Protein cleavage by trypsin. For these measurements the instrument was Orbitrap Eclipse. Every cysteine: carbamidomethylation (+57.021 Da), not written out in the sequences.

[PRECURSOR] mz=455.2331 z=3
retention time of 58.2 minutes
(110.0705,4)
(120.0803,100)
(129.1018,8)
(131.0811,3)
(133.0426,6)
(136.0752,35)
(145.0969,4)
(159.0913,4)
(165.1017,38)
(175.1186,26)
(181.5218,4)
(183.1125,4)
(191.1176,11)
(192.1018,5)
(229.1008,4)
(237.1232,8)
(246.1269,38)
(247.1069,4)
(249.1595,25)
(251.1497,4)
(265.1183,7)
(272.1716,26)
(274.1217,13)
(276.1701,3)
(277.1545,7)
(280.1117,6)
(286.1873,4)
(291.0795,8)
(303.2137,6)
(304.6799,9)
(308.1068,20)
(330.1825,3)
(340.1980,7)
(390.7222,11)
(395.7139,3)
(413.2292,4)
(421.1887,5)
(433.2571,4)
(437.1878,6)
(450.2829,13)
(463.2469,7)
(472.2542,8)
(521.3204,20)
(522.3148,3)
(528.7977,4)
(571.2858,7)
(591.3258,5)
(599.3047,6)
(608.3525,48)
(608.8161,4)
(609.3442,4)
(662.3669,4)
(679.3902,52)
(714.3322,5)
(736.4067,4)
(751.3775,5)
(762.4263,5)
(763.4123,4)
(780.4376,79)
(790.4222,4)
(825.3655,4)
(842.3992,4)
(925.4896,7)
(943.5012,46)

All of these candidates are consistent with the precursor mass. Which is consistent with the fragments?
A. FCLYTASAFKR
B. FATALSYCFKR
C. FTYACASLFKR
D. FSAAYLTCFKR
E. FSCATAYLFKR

Selected: A, FCLYTASAFKR. Per candidate, the matched b and y ions number 16 for A, 4 for B, 4 for C, 4 for D and 4 for E.

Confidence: very high
Assignments:
F immonium: 120.0803
y(7): 780.4376
y(6): 679.3902
y(5): 608.3525
y(8): 943.5012
int. CL-CO: 246.1269
Y immonium: 136.0752
y(1): 175.1186
int. LY-CO: 249.1595
b(2): 308.1068
y(4): 521.3204
y(3): 450.2829
int. CL: 274.1217
y(7)²⁺: 390.7222
y(5)²⁺: 304.6799
y(8)²⁺: 472.2542
int. YT-CO: 237.1232
y(8)-H2O: 925.4896
y(6)²⁺: 340.1980
y(8)-H2O²⁺: 463.2469
int. LY: 277.1545
int. YT: 265.1183
int. CLY: 437.1878
C(cam) immonium: 133.0426
a(2): 280.1117
y(2): 303.2137
b(3): 421.1887
y(5)-NH3: 591.3258
y(7)-H2O: 762.4263
y(3)-NH3: 433.2571
y(7)-NH3: 763.4123
y(9)²⁺: 528.7977
int. YT-H2O: 247.1069
b(7)-H2O: 825.3655
y(10)²⁺: 608.8161
y(6)-NH3: 662.3669
y(2)-NH3: 286.1873
int. FK: 276.1701